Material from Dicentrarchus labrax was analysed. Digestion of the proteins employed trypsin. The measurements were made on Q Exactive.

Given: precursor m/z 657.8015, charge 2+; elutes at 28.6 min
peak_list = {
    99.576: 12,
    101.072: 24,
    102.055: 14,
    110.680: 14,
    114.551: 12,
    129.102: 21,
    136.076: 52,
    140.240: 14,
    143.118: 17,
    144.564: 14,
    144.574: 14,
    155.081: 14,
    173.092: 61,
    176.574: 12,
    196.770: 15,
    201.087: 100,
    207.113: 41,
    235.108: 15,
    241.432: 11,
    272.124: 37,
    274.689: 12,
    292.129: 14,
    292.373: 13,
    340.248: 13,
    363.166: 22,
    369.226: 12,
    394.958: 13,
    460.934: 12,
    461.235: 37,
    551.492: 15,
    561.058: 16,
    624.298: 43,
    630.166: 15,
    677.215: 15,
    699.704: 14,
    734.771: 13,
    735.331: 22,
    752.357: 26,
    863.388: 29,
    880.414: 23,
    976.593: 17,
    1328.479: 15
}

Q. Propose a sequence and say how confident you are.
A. AEAYQQYGDAAK (secure, 99%)

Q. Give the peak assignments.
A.
461.235 → y5
624.298 → y6
752.357 → y7
880.414 → y8
201.087 → b2
272.124 → b3
129.102 → y1-H2O
735.331 → y7-NH3
863.388 → y8-NH3
173.092 → a2
207.113 → AY-CO internal
235.108 → AY internal
292.129 → YQ internal
363.166 → AYQ internal
101.072 → immonium Q
102.055 → immonium E
136.076 → immonium Y

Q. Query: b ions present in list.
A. b2 and b3.

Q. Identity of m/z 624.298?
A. m/z 624.298 corresponds to y6, i.e. the last 6 residues (YGDAAK), charge 1+.